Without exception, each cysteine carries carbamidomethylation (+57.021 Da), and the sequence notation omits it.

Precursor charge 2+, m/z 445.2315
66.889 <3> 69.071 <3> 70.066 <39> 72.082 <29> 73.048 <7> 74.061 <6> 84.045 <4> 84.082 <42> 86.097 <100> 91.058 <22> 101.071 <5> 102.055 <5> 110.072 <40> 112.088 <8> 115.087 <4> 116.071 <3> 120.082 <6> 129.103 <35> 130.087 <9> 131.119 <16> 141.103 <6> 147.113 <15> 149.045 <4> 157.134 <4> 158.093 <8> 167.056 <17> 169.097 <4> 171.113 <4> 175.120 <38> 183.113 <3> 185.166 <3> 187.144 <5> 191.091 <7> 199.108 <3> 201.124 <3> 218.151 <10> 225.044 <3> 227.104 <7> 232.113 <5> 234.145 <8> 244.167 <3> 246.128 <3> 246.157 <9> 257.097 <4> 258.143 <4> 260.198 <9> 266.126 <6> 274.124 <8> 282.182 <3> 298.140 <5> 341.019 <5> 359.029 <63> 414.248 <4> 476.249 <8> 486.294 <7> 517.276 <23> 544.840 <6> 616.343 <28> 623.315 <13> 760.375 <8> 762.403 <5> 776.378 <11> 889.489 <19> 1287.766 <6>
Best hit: ICVAAAER
Match probability: 0.95
Other candidates: -
Molecular formula: C36H64N12O12S
Error: -0.3 ppm
Bonds covered: 4 of 7
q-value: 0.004
Neutral mass: 888.448 Da
Residues whose order the peaks leave open: A4-E7
Annotated peaks:
72.082 → V immonium
84.045 → E-H2O immonium
86.097 → L/I immonium
102.055 → E immonium
112.088 → R-NH3 immonium
158.093 → y1-NH3
175.120 → y1
246.128 → a2
274.124 → b2
517.276 → y5
616.343 → y6
776.378 → y7

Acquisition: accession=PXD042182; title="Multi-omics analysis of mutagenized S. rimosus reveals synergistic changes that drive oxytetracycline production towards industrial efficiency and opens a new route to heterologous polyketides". The sample comes from Streptomyces rimosus subsp. rimosus. Recorded for this sample: material: cells. Enzyme used for proteolysis: trypsin. The instrument used was Q Exactive HF. Where isotope peaks gave a fragment's charge, it was converted to its singly charged m/z.